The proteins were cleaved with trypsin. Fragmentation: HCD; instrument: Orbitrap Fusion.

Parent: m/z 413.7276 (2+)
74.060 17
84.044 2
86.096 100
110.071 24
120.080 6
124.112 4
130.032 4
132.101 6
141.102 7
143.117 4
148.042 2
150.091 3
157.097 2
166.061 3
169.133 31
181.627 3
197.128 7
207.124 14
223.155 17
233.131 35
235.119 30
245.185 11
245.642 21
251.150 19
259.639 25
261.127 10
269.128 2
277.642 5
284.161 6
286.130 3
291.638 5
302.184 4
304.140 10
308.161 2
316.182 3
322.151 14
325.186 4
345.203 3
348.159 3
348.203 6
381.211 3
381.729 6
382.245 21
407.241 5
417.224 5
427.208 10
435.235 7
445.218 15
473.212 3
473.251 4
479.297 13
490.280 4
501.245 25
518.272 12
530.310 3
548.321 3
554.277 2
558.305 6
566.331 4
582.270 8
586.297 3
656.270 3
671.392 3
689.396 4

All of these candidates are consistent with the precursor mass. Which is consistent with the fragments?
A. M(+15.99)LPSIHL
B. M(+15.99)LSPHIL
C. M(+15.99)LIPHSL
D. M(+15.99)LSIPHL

It is B, M(+15.99)LSPHIL. b and y ions matched: 6 for A, 9 for B, 3 for C and 6 for D.

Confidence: very high
What each peak is: [(132.10, "y(1)"), (245.19, "y(2)"), (382.25, "y(3)"), (479.30, "y(4)"), (566.33, "y(5)"), (261.13, "b(2)"), (348.16, "b(3)"), (582.27, "b(5)"), (291.64, "b(5)++"), (548.32, "y(5)-H2O"), (197.13, "b(2)-CH4SO"), (284.16, "b(3)-CH4SO"), (381.21, "b(4)-CH4SO"), (518.27, "b(5)-CH4SO"), (233.13, "a(2)"), (554.28, "a(5)"), (381.73, "parent-CH4SO++"), (207.12, "int PH-CO"), (223.16, "int HI-CO"), (235.12, "int PH"), (251.15, "int HI"), (304.14, "int SPH-H2O"), (322.15, "int SPH"), (348.20, "int PHI"), (435.24, "int LSPH"), (86.10, "imm. L/I"), (110.07, "imm. H")]